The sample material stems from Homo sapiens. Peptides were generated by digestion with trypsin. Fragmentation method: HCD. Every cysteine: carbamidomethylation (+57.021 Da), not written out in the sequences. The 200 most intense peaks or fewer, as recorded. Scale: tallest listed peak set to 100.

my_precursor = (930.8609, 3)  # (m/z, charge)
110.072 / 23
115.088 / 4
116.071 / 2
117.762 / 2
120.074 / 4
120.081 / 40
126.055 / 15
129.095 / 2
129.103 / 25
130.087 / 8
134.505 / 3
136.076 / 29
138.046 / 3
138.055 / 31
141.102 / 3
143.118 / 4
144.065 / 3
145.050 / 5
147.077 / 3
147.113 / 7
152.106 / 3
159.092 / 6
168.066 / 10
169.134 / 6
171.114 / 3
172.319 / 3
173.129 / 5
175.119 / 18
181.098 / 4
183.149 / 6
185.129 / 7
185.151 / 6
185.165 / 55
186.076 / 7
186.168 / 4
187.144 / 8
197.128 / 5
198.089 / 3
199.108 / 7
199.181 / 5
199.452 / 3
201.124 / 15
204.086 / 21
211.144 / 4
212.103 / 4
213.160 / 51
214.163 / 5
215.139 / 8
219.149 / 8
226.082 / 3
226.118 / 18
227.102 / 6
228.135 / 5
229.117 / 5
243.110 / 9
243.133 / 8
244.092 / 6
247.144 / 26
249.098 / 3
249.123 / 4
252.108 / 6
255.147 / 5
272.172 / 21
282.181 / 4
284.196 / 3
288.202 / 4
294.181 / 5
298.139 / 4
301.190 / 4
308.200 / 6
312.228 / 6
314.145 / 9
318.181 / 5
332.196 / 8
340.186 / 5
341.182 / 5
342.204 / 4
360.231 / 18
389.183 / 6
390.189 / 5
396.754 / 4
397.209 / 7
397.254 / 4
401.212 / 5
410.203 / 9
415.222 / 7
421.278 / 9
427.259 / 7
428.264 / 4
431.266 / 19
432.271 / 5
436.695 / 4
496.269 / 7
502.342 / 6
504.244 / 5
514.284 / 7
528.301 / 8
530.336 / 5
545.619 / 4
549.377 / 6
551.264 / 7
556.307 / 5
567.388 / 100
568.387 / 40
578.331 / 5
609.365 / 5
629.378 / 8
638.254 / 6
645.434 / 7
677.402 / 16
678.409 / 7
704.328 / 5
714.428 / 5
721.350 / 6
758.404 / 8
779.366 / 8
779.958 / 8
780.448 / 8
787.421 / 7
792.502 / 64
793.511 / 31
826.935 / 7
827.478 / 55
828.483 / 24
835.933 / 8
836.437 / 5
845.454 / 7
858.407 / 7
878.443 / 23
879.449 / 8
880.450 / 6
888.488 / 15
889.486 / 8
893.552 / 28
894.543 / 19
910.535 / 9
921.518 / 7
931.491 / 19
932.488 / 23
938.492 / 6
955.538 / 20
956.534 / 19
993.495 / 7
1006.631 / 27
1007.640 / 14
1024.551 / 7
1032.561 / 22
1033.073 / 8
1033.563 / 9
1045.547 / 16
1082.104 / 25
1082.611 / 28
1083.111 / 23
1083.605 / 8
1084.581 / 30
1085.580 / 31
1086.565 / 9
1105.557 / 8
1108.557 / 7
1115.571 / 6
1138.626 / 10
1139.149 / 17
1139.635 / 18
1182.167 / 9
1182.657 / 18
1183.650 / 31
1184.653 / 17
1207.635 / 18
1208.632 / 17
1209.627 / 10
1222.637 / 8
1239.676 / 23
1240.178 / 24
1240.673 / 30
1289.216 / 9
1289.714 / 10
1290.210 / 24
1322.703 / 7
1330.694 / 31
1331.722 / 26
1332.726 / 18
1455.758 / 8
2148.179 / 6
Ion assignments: [(147.11, "y1 +K"), (187.14, "y3 2+ +LL"), (567.39, "y5 +PP"), (284.20, "y5 2+"), (792.50, "y7 +PQ"), (396.75, "y7 2+"), (893.55, "y8 +T"), (1006.63, "y9 +L"), (910.54, "y16 2+"), (1032.56, "y18 2+ +ED"), (1082.10, "y19 2+ +V"), (1182.17, "y21 2+ +SL"), (1239.68, "y22 2+ +D"), (1289.22, "y23 2+ +V"), (213.16, "b2 +VL"), (312.23, "b3 +V"), (427.26, "b4 +D"), (514.28, "b5 +S"), (1455.76, "b13"), (835.93, "b15 2+ +QS"), (129.10, "y1-H2O"), (130.09, "y1-NH3"), (496.27, "b5-H2O"), (609.37, "b6-H2O"), (826.94, "b15-H2O 2+"), (185.17, "a2"), (342.20, "int(LVE)"), (415.22, "int(LVDS)"), (421.28, "int(PPLL)"), (186.17, "a2 13C"), (214.16, "b2 13C"), (397.25, "y7 2+ 13C"), (568.39, "y5 13C"), (793.51, "y7 13C"), (836.44, "b15 2+ 13C"), (1007.64, "y9 13C"), (1082.61, "y19 2+ 13C"), (1083.11, "y19 2+ 13C2"), (1083.61, "y19 2+ 13C3"), (1240.18, "y22 2+ 13C"), (1240.67, "y22 2+ 13C2"), (1289.71, "y23 2+ 13C"), (1290.21, "y23 2+ 13C2")]
Best hit: VLVDSLVEDDRTLQSLLTPQPPLLK picked at isotope +1 (prob. 0.90)
Modified residues: none; Monoisotopic mass: 2788.5586 Da; Intensity explained: 36%; Bond coverage: 15 of 24; Organism: Homo sapiens; Precursor neutral mass: 2789.561 Da (M+1 peak); Residues the ladder does not order: V1-L2, E8-D9, D10-L13, Q14-S15, P19-Q20